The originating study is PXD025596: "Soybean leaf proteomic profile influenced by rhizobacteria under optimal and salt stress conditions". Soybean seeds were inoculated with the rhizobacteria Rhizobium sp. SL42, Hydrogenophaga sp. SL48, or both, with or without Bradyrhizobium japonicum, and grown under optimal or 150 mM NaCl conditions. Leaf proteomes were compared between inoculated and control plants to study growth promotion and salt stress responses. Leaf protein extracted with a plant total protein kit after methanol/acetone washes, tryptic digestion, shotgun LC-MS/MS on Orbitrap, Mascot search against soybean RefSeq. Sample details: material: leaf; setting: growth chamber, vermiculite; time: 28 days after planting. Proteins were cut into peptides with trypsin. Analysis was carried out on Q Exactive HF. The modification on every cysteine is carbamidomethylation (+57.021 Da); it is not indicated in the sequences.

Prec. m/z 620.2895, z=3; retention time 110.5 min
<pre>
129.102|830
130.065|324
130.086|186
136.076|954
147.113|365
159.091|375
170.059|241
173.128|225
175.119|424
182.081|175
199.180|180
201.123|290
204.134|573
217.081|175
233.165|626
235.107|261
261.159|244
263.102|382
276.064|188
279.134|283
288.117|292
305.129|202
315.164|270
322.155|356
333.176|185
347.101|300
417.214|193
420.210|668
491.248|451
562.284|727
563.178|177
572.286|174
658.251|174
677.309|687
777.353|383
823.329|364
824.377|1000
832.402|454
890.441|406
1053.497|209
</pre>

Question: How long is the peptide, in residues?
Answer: The peptide has 17 residues.

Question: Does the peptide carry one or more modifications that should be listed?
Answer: No, there is none to report.

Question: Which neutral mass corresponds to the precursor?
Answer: Result 1857.847 Da; calc: (m/z − 1.00728) × 3.

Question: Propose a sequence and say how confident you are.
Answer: FLSEACDLVFDAASEGK
Certainty: confident, 99%

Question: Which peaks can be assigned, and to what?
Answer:
- 147.113: y1
- 204.134: y2
- 333.176: y3
- 420.210: y4
- 491.248: y5
- 562.284: y6
- 677.309: y7
- 824.377: y8
- 261.159: b2
- 823.329: b7
- 129.102: y1-H2O
- 130.086: y1-NH3
- 315.164: y3-H2O
- 233.165: a2
- 173.128: internal-LS-CO
- 201.123: internal-LS
- 217.081: internal-SE
- 235.107: internal-FD-CO
- 263.102: internal-FD
- 276.064: internal-CD
- 288.117: internal-SEA
- 347.101: internal-ACD

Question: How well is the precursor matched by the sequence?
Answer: The calculated m/z is 620.2891, so the error is +0.6 ppm.

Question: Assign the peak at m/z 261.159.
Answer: m/z: 261.159 | Ion: b2 | Description: the first 2 residues (FL), charge 1+

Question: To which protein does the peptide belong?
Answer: Small ribosomal subunit protein uS2c (rps2, Q2PMT2), residues 53 to 69; it is shared, with other genes numbering 1.

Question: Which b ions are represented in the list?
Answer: b2 and b7.